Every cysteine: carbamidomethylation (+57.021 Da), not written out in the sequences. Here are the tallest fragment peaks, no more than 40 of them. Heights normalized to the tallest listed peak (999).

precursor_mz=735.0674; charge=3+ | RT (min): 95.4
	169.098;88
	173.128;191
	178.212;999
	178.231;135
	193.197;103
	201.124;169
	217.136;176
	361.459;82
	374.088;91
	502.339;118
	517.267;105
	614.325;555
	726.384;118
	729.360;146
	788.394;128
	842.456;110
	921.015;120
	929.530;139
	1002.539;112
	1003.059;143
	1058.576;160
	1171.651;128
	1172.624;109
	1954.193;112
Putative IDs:
  SIYPTLEIDIEGELQK(gg)LK [80%]
  SIYPTLEIDIEGELQKLK(gg) [5%]
Too few site-determining ions to place the modification firmly.
Source protein: Adenylosuccinate synthetase isozyme 2 (ADSS2, P30520)
Protein positions: 204-221
Protein's organism: Homo sapiens
Neutral mass: 2202.180 Da
Annotation under the best match:
173.13: a2
201.12: b2
502.34: y3
929.53: y7
1058.58: y8
1171.65: y9

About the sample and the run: The biological material was derived from Homo sapiens. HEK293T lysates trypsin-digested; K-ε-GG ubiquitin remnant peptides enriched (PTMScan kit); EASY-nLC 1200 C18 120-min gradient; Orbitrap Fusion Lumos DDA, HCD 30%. Experimental condition: strain: HEK293T; material: cells; genotype: mysterin wild type overexpression; extract: K-ε-GG ubiquitin remnant peptide enrichment. The protease here was trypsin. Instrument: Orbitrap Fusion Lumos (fragmentation by HCD).